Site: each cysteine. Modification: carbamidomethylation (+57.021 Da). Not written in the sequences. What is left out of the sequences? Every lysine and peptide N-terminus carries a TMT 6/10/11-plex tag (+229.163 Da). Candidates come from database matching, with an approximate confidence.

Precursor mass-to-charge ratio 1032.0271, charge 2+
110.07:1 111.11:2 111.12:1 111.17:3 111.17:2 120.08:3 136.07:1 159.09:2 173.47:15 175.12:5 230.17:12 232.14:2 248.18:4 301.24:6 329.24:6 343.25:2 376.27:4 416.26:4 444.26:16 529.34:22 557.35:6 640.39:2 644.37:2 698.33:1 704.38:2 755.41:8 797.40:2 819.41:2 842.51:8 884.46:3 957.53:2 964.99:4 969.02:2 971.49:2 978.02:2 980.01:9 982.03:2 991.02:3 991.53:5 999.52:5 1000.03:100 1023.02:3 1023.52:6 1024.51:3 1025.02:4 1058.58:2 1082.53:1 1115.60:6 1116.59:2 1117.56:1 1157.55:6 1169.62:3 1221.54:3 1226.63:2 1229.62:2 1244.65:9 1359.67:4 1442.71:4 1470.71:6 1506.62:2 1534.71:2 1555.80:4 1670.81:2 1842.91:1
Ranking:
* VDLM[Oxidation]DEGTDVVDILAGR [99%]
Modified residues: oxidation on M4 | Molecular formula: C84[13C]4H148N21[15N]O32S | Bond coverage: 14 of 16 | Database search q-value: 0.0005 | Source protein: Vacuolar protein sorting-associated protein 1 (CTHT_0061810, G0SFF0) | Measured neutral mass: 2062.040 Da
Matched peaks:
1000.03	precursor-CH4SO++
529.34	y5
444.26	b2
230.17	tag ion
1244.65	y12
755.41	b5-CH4SO
842.51	y8
1115.60	y11
1023.52	precursor-H2O++ M+1
1470.71	b12-CH4SO
329.24	b1
301.24	a1
1157.55	b9-CH4SO
557.35	b3
175.12	y1
1359.67	y13
1442.71	y14-CH4SO
416.26	y4
1023.02	precursor-H2O++
884.46	b6-CH4SO
819.41	b5
1670.81	y16-CH4SO
957.53	y9
640.39	b4-CH4SO
232.14	y2
1226.63	y12-H2O
644.37	y6
1534.71	b12
1058.58	y10
704.38	b4

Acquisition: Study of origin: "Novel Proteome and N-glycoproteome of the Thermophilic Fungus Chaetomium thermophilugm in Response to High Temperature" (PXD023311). The analysed material came from Thermochaetoides thermophila. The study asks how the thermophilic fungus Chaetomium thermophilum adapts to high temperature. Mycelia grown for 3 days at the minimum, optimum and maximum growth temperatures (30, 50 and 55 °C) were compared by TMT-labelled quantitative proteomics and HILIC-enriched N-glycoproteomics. Experimental condition: strain: CGMCC 3.17990; material: mycelium; medium: CCM medium; time: 3 days growth; temperature: 30, 50 and 55 °C mixed in one TMT set; fraction: 5. Digested with trypsin. Data were collected with HCD fragmentation on Q Exactive Plus.